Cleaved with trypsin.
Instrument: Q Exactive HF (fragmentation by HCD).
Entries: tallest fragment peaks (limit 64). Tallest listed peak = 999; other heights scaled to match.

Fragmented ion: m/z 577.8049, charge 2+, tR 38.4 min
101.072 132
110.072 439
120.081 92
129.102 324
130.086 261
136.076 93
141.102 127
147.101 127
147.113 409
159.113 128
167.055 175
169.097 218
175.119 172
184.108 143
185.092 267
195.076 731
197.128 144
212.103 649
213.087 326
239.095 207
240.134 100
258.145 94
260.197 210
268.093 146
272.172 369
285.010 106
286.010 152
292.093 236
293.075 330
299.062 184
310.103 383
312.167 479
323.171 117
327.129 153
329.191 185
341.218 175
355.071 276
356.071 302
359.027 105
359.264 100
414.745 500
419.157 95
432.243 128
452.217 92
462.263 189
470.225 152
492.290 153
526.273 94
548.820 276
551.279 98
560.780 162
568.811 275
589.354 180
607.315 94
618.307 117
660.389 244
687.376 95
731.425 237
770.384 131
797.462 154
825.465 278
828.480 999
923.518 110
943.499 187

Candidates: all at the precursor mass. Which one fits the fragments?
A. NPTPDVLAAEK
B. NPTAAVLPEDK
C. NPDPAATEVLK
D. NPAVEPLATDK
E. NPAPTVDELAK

C = NPDPAATEVLK. Matched b and y fragment ions: 3 for A, 3 for B, 11 for C, 3 for D and 3 for E.

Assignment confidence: firm
Annotation: {"y1": 147.113, "y2": 260.197, "y3": 359.264, "y5": 589.354, "y6": 660.389, "y7": 731.425, "y8": 828.480, "y8++": 414.745, "y9": 943.499, "b2": 212.103, "b3": 327.129, "y1-H2O": 129.102, "y1-NH3": 130.086, "b2-NH3": 195.076, "b3-NH3": 310.103, "a2": 184.108, "internal PAA": 240.134, "internal PAATE": 470.225}